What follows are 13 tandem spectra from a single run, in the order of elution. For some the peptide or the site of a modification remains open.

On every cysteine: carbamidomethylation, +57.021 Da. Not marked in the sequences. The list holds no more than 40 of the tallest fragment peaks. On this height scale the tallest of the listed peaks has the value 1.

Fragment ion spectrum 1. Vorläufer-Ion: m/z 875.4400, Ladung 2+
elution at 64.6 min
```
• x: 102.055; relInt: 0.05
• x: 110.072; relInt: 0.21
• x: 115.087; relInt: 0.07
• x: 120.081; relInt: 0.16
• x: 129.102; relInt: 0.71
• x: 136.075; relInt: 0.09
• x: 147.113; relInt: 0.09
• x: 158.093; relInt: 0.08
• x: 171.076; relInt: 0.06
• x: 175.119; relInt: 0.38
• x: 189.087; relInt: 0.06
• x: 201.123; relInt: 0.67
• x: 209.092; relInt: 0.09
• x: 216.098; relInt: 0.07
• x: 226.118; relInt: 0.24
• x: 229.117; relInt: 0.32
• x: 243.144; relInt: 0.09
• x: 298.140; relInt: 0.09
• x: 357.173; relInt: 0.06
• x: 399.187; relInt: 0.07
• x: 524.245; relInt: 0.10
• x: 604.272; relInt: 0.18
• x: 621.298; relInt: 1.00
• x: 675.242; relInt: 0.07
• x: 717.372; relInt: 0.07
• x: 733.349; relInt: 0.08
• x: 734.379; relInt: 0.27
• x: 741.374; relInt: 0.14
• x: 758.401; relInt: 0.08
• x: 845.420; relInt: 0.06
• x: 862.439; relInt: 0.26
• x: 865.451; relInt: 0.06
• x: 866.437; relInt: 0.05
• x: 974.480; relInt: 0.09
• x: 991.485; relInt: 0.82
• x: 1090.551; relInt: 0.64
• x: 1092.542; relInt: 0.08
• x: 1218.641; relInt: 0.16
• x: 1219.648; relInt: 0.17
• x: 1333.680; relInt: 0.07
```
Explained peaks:
* 102.06 = imm E
* 136.08 = imm Y
* 158.09 = y1-NH3
* 171.08 = int(ST-H2O)
* 175.12 = y1
* 189.09 = int(ST)
* 201.12 = a2
* 216.10 = int(TN)
* 229.12 = b2
* 243.14 = int(NK)
* 298.14 = b3-H2O
* 357.17 = int(VEQ)
* 399.19 = b4-H2O
* 524.25 = y4
* 604.27 = y5-NH3
* 621.30 = y5
* 717.37 = y12²⁺
* 734.38 = y6
* 741.37 = b7-NH3
* 758.40 = b7
* 845.42 = y7-NH3
* 862.44 = y7
* 866.44 = parent-NH3²⁺
* 991.49 = y8
* 1090.55 = y9
* 1218.64 = y10
* 1219.65 = y10 iso1
Interpretation: DISTNKVEQIPYGER isolated at M+1 (70%); DISTN(deam)KVEQIPYGER (20%)
The 1 Da shift has two readings: isotope or deamidation.

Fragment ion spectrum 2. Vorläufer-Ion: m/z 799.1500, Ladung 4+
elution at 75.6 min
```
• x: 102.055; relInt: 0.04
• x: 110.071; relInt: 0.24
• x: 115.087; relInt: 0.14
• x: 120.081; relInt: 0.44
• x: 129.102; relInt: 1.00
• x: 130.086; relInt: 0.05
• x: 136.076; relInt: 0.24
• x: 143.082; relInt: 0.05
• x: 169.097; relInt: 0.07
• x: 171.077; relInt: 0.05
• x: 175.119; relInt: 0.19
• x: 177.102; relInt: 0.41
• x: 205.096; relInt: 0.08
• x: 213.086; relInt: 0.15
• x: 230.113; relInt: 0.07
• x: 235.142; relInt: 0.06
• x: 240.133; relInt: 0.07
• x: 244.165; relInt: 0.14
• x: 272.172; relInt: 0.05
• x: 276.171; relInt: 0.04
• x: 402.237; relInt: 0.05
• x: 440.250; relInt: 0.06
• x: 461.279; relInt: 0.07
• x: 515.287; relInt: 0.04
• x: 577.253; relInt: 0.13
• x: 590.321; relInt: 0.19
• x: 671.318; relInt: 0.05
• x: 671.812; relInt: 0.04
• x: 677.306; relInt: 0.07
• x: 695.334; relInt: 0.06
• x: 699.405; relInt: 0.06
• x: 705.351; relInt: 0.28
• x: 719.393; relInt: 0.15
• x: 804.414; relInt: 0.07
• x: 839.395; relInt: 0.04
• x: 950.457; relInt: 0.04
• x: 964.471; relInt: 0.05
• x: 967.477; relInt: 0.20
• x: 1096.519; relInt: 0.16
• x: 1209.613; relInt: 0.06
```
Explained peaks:
* 102.06 = imm E
* 120.08 = imm F
* 129.10 = y1-H2O
* 130.09 = y1-NH3
* 136.08 = imm Y
* 177.10 = a2
* 205.10 = b2
* 213.09 = int(PD)
* 230.11 = int(TQ)
* 276.17 = int(FK)
* 440.25 = int(KPDV)
* 461.28 = y4
* 590.32 = y5
* 705.35 = y6
* 804.41 = y7
* 950.46 = y8-NH3
* 967.48 = y8
* 1096.52 = y9
* 1209.61 = y10
Interpretation: GFTQDFKEKDGYKPDVKIEYVDETGRK isolated at M+1 (65%); GFTQ(deam)DFKEKDGYKPDVKIEYVDETGRK (20%)
The 1 Da shift has two readings: isotope or deamidation.

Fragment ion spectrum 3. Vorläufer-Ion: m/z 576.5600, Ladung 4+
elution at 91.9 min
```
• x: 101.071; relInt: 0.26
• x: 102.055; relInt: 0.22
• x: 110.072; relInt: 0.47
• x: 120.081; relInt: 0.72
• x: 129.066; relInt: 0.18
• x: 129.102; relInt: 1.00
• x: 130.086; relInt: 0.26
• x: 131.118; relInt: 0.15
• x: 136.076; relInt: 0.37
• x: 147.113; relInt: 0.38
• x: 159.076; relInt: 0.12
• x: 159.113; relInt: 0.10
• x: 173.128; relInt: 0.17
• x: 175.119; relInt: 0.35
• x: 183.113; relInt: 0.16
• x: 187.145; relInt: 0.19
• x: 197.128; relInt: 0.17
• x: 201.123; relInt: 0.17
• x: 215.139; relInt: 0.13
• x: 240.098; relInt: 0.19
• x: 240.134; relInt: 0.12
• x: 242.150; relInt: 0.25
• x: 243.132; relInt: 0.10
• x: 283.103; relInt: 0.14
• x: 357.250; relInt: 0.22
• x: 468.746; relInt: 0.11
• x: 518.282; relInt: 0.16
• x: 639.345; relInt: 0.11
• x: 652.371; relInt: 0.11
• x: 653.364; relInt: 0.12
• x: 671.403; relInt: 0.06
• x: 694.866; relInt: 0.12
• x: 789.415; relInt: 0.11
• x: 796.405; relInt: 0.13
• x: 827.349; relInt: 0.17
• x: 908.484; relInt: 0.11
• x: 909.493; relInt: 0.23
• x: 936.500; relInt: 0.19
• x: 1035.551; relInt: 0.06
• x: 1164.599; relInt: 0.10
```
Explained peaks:
* 101.07 = a1
* 102.06 = imm E
* 120.08 = b2-H2O²⁺
* 129.10 = y1-H2O
* 130.09 = y1-NH3
* 147.11 = y1
* 240.13 = b2-NH3
* 468.75 = y7²⁺
* 518.28 = y8²⁺
* 639.35 = y10²⁺
* 652.37 = b6-H2O
* 653.36 = b6-NH3
* 694.87 = y11-NH3²⁺
* 789.42 = y6
* 936.50 = y7
* 1035.55 = y8
* 1164.60 = y9
Interpretation: QKLTAQVEQLEVFQREQTK (90%)

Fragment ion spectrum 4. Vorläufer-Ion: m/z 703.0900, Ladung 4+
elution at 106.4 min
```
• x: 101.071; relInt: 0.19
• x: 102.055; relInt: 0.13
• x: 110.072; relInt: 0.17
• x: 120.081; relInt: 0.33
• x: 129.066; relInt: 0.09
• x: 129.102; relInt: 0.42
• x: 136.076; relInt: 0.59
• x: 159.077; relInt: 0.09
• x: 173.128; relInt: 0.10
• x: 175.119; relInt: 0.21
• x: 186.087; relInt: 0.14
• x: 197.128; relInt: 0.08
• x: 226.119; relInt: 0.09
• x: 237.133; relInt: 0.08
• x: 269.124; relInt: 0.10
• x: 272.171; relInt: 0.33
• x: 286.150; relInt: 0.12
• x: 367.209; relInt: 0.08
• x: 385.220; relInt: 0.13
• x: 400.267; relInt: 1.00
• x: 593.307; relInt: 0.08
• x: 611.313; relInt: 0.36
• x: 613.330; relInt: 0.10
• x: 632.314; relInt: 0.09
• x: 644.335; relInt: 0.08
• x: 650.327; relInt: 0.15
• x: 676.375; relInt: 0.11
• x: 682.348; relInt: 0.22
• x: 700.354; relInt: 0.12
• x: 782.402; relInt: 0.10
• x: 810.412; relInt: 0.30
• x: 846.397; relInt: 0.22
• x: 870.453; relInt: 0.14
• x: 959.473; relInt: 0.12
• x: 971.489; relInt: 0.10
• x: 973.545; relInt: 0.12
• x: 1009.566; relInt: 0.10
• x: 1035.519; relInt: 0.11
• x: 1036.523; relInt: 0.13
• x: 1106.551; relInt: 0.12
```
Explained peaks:
* 101.07 = imm Q
* 102.06 = a1
* 120.08 = imm F
* 129.10 = y1-H2O
* 136.08 = imm Y
* 159.08 = int(TG)
* 186.09 = int(GQ)
* 197.13 = int(VP)
* 269.12 = b2-NH3
* 286.15 = b2
* 367.21 = b3-H2O
* 385.22 = b3
* 400.27 = y3
* 593.31 = b5-H2O
* 611.31 = b5
* 644.34 = y5
* 682.35 = b6
* 810.41 = b7
* 846.40 = y7
* 959.47 = y8
* 1106.55 = y9
Interpretation: ERVPEAQTGQASDYGLFLSDEDPRK isolated at M+1 (75%); ERVPEAQTGQ(deam)ASDYGLFLSDEDPRK (15%)

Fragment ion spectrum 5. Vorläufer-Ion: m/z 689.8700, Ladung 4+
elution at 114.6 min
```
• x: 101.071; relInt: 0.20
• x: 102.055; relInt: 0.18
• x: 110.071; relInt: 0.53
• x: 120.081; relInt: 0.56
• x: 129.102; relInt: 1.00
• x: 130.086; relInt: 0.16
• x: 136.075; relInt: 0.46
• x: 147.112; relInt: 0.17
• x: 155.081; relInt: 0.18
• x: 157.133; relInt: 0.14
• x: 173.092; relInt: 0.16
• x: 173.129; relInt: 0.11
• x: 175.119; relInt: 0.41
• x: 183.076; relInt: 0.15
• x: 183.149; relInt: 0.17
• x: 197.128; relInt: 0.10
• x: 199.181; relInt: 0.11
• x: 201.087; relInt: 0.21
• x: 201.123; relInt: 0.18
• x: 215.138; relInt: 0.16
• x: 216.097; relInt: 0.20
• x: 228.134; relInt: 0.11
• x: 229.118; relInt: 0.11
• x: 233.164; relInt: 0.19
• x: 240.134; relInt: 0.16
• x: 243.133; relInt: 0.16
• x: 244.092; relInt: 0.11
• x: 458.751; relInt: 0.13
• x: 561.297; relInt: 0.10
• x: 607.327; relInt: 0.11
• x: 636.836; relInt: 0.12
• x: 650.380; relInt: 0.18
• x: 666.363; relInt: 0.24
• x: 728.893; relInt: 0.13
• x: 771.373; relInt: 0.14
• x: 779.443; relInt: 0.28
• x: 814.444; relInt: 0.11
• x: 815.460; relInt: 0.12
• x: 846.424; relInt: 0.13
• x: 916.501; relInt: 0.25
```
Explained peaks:
* 101.07 = imm Q
* 102.06 = a1
* 110.07 = imm H
* 136.08 = imm Y
* 173.09 = a2
* 175.12 = y1
* 183.08 = b2-H2O
* 201.09 = b2
* 458.75 = y7²⁺
* 636.84 = y10²⁺
* 666.36 = y5
* 728.89 = y12²⁺
* 779.44 = y6
* 916.50 = y7
Interpretation: EALEKTEKQLEAIDQLHLEYAKR isolated at M+1 (80%); EALEKTEKQ(deam)LEAIDQLHLEYAKR (10%)
The 1 Da shift has two readings: isotope or deamidation.

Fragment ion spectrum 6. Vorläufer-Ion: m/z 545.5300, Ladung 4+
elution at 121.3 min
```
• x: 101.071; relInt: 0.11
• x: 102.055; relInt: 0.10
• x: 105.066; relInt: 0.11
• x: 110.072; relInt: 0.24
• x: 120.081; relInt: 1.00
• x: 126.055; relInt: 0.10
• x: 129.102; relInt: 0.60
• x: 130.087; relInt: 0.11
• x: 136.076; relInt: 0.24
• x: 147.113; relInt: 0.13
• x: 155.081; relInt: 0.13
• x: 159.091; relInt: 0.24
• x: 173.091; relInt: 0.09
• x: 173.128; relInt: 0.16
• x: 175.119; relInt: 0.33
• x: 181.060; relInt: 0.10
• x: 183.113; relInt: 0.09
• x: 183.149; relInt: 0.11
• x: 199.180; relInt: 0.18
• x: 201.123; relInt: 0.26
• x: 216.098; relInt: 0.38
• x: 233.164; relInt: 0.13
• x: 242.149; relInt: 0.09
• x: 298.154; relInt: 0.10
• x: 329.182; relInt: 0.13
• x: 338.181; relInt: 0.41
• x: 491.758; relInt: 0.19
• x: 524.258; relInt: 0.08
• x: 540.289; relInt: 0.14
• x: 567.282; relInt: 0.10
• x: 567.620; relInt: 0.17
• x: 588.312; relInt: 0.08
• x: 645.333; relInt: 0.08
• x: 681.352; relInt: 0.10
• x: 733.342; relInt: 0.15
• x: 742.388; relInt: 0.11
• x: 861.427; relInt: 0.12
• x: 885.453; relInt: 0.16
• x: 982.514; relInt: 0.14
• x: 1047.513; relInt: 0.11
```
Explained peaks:
* 101.07 = imm Q
* 102.06 = a1
* 120.08 = imm F
* 159.09 = y4³⁺
* 173.09 = a2
* 175.12 = y1
* 524.26 = y8²⁺
* 588.31 = y9²⁺
* 681.35 = y10²⁺
* 733.34 = y6
* 861.43 = y7
* 1047.51 = y8
Interpretation: EAFLQEVWKWKEEKGDR isolated at M+1 (90%)

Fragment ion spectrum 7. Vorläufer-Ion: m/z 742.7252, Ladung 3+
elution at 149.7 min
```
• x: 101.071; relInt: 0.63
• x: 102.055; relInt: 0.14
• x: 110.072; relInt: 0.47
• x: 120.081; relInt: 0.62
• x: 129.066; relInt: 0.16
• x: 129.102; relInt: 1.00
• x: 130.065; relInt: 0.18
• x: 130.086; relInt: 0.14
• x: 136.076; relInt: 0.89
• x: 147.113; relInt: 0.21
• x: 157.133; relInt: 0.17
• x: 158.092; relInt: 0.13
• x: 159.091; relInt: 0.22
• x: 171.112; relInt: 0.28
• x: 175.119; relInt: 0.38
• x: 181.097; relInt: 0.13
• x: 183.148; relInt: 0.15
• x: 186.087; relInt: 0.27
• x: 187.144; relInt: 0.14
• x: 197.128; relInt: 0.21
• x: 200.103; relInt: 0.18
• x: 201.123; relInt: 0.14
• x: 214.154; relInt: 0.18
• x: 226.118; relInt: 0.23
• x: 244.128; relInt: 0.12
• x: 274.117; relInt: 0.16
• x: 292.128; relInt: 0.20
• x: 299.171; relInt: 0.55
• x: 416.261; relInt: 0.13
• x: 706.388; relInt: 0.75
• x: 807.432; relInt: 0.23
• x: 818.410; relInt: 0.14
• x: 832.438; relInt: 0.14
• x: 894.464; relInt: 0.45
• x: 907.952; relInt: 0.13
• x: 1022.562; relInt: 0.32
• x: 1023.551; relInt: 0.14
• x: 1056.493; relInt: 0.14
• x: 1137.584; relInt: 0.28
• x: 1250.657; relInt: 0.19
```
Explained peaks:
* 101.07 = imm Q
* 136.08 = imm Y
* 158.09 = y1-NH3
* 159.09 = imm W
* 171.11 = b2
* 175.12 = y1
* 186.09 = int(GQ)
* 244.13 = int(DK)
* 274.12 = int(SW)
* 292.13 = int(YQ)
* 299.17 = b3
* 706.39 = y6
* 807.43 = y7
* 894.46 = y8
* 907.95 = y15²⁺
* 1022.56 = y9
* 1137.58 = y10
* 1250.66 = y11
Interpretation: LGQIYQSWLDKSTPYTAVR (99%)

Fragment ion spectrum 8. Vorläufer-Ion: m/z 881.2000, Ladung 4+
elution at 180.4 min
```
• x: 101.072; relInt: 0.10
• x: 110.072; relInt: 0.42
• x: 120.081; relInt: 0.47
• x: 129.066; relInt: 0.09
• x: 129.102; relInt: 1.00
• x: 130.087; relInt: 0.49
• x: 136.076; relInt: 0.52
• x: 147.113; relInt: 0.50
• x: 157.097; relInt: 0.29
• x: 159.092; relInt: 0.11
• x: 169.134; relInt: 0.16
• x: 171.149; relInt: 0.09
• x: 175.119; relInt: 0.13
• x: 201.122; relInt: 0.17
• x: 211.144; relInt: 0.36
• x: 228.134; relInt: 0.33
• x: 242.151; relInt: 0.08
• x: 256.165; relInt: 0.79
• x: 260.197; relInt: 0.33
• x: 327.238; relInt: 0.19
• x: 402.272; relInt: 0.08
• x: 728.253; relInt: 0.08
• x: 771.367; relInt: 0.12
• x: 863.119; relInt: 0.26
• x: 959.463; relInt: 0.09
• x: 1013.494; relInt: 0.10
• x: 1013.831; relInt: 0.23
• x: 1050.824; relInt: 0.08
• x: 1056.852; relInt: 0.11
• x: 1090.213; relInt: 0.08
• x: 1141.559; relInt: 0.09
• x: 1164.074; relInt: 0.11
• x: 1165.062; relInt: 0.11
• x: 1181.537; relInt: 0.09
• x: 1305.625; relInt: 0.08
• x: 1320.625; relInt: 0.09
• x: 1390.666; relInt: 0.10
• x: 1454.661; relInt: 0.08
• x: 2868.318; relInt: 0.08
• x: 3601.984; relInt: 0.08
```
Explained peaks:
* 101.07 = imm Q
* 120.08 = imm F
* 129.10 = a2
* 130.09 = y1-NH3
* 136.08 = imm Y
* 147.11 = y1
* 157.10 = b2
* 228.13 = int(VQ)
* 256.17 = b3
* 260.20 = y2
* 402.27 = y4
* 1013.49 = y25³⁺
* 1013.83 = y25³⁺ iso1
Interpretation: VGVVQYSSDTRTEFNLNQYYQRDELLAAIK isolated at M+1 (60%)

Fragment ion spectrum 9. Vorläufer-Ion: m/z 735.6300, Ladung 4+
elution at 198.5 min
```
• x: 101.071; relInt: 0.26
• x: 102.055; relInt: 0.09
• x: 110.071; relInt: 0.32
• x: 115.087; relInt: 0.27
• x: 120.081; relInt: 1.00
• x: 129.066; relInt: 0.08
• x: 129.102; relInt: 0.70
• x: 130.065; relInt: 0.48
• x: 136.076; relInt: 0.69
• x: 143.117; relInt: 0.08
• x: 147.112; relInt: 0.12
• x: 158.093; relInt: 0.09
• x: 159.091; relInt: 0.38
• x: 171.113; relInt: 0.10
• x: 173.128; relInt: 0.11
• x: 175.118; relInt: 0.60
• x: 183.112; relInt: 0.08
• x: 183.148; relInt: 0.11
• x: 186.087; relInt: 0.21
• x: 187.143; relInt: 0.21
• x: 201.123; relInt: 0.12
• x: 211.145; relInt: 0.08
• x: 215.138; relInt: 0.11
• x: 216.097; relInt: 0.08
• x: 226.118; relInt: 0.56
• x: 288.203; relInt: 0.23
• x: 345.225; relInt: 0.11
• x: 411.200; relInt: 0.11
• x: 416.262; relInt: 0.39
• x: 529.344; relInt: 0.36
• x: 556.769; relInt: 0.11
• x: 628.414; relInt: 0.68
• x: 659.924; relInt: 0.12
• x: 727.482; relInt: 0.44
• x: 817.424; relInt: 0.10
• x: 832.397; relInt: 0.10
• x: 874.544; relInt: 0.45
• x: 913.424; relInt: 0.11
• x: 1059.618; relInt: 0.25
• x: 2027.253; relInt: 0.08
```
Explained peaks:
* 101.07 = imm Q
* 120.08 = imm F
* 129.07 = int(AG)
* 143.12 = int(GL-CO)
* 158.09 = y1-NH3
* 159.09 = imm W
* 171.11 = int(GL)
* 175.12 = y1
* 186.09 = int(AN)
* 187.14 = int(TI-CO)
* 215.14 = int(TI)
* 216.10 = int(NT)
* 226.12 = int(PQ)
* 288.20 = y2
* 345.23 = y3
* 411.20 = int(PQGQ)
* 416.26 = y4
* 529.34 = y5
* 628.41 = y6
* 727.48 = y7
* 874.54 = y8
* 1059.62 = y10
Interpretation: (ac)-M(ox)FDKQQANTIFWSPQGQFVVLAGLR (90%)

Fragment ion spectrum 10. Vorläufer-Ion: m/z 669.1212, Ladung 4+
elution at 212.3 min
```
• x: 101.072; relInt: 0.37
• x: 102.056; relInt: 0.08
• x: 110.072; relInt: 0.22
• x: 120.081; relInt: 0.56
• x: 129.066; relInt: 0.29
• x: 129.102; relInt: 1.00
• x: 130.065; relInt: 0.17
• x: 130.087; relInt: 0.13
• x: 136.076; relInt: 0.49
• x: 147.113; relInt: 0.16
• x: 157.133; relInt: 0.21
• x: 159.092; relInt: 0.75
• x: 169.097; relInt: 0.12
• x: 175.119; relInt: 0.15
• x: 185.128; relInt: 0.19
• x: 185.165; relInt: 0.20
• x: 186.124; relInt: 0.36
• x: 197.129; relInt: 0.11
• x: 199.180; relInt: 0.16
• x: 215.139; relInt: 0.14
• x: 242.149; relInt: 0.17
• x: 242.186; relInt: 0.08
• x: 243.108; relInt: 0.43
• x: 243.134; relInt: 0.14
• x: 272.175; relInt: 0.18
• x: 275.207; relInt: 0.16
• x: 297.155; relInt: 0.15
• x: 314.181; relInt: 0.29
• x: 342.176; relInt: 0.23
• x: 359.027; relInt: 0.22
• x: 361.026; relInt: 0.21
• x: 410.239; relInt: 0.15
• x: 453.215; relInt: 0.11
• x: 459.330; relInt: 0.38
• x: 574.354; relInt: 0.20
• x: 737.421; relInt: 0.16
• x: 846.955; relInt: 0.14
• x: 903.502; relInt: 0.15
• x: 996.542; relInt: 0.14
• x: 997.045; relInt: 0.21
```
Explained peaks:
* 101.07 = a2
* 102.06 = imm E
* 129.07 = b2
* 129.10 = y1-H2O
* 130.09 = y1-NH3
* 136.08 = imm Y
* 147.11 = y1
* 157.13 = int(IA-CO)
* 159.09 = imm W
* 185.13 = int(IA)
* 215.14 = int(LE-CO)
* 242.15 = int(IAG)
* 242.19 = int(KL)
* 243.11 = b3
* 243.13 = int(LE)
* 275.21 = y2
* 314.18 = a4
* 342.18 = b4
* 459.33 = y4
* 574.35 = y5
* 737.42 = y6
* 846.96 = y15²⁺
* 903.50 = y16²⁺
* 996.54 = y17²⁺
* 997.05 = y17²⁺ iso1
Interpretation: GANVIAGVWLEEAGQKLSIYN(deam)ALKK (90%)

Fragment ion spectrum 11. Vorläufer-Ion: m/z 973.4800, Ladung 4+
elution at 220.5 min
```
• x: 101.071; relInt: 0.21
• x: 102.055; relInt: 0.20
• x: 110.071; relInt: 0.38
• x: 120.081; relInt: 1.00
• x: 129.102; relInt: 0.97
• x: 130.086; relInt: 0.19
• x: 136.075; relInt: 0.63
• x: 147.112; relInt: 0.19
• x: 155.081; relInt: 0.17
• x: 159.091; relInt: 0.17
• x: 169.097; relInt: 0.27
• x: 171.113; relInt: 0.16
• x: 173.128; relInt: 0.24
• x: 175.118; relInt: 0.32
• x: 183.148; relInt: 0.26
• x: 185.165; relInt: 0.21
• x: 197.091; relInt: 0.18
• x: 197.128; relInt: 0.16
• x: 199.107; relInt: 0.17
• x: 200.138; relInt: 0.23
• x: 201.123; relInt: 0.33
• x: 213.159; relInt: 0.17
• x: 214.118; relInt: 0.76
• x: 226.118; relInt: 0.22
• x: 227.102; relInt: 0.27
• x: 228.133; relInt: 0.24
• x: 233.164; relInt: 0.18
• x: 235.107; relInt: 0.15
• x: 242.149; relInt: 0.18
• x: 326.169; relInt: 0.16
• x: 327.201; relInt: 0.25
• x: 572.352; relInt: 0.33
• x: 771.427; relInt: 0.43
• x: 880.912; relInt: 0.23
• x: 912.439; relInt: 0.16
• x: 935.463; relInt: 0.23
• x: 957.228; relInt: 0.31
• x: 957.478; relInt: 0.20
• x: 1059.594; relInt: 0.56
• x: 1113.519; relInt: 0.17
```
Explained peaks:
* 101.07 = imm Q
* 102.06 = imm E
* 120.08 = imm F
* 136.08 = imm Y
* 159.09 = imm W
* 175.12 = y1
* 197.09 = b2-NH3
* 214.12 = b2
* 326.17 = int(DIP)
* 327.20 = b3
* 572.35 = y5
* 771.43 = y13²⁺
* 957.48 = parent-CH4SO⁴⁺
* 1059.59 = y9
Interpretation: VNLFTDFDKYM(ox)TISDEWDIPEKQPFKDLGNLR (60%)

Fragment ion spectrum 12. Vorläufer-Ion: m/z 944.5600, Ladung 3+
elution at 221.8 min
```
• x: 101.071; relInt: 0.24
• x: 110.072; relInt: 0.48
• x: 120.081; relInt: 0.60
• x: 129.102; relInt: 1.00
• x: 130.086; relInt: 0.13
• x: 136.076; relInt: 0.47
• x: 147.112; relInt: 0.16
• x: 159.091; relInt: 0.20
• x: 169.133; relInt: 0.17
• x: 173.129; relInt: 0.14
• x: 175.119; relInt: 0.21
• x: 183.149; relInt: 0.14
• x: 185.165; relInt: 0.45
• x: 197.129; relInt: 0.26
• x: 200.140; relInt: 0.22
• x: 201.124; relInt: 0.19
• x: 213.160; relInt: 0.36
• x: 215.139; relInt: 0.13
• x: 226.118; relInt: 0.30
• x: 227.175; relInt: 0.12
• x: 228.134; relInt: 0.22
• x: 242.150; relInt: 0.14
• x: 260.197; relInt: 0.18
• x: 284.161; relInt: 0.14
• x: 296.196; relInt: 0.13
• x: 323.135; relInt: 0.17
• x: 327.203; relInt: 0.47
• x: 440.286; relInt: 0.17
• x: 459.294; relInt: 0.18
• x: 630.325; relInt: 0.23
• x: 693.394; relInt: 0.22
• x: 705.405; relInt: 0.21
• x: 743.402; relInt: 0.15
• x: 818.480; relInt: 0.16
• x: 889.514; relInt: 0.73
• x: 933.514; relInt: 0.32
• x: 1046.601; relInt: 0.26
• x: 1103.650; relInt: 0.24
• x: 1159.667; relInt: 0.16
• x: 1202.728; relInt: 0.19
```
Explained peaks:
* 101.07 = imm Q
* 110.07 = imm H
* 120.08 = imm F
* 129.10 = y1-H2O
* 130.09 = y1-NH3
* 147.11 = y1
* 169.13 = int(PV-CO)
* 173.13 = int(VT-CO)
* 185.17 = a2
* 197.13 = int(PV)
* 200.14 = int(NL-CO)
* 201.12 = int(VT)
* 213.16 = b2
* 215.14 = int(TL)
* 227.18 = int(LL)
* 228.13 = int(NL)
* 242.15 = int(LQ)
* 260.20 = y2
* 284.16 = int(PVS)
* 327.20 = b3
* 440.29 = b4
* 459.29 = y4
* 630.33 = int(PVSFAQ)
* 693.39 = y6
* 705.41 = b6
* 818.48 = b7
* 889.51 = y8
* 933.51 = b8
* 1046.60 = b9
* 1103.65 = y10
* 1202.73 = y11
Interpretation: LVNLQHLDLLNNKLVTLPVSFAQLK isolated at M+1 (90%)

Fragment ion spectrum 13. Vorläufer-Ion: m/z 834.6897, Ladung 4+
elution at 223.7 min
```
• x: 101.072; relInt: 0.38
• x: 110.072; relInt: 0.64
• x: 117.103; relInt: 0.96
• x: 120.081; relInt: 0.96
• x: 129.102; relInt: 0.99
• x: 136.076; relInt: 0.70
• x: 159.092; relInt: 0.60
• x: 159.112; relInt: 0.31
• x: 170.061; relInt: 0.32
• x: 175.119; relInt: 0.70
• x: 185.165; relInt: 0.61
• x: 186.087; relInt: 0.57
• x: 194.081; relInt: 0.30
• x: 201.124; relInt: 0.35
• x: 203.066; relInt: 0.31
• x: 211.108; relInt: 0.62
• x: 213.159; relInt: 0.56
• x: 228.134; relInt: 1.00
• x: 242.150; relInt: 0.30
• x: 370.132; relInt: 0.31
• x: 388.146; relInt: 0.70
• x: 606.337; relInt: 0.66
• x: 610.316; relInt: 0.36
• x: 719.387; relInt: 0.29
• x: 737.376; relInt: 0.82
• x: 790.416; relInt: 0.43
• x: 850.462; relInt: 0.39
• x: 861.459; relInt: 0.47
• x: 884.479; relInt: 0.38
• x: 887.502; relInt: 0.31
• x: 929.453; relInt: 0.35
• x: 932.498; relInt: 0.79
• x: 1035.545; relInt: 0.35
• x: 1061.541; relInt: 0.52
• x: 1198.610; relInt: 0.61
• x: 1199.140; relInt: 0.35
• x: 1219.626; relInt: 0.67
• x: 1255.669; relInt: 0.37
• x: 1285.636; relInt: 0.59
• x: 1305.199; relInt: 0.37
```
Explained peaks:
* 101.07 = imm Q
* 110.07 = imm H
* 159.09 = imm W
* 175.12 = y1
* 211.11 = b2-NH3
* 228.13 = b2
* 388.15 = int(QSDG)
* 719.39 = y6
* 861.46 = y8
* 884.48 = y16²⁺
* 932.50 = y9
* 1061.54 = y10
* 1198.61 = y11
* 1285.64 = y12
Interpretation: VQSDGQIVLVDDWIKLQISHEAAACITGLR (90%)

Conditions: The sample originates from Homo sapiens. Sample details: material: fibroblast cells; treatment: interleukin 1-beta; extract: nuclear protein fraction; method: data-dependent LC-MS/MS, Q Exactive, label-free. Enzyme used for proteolysis: trypsin. These are HCD spectra.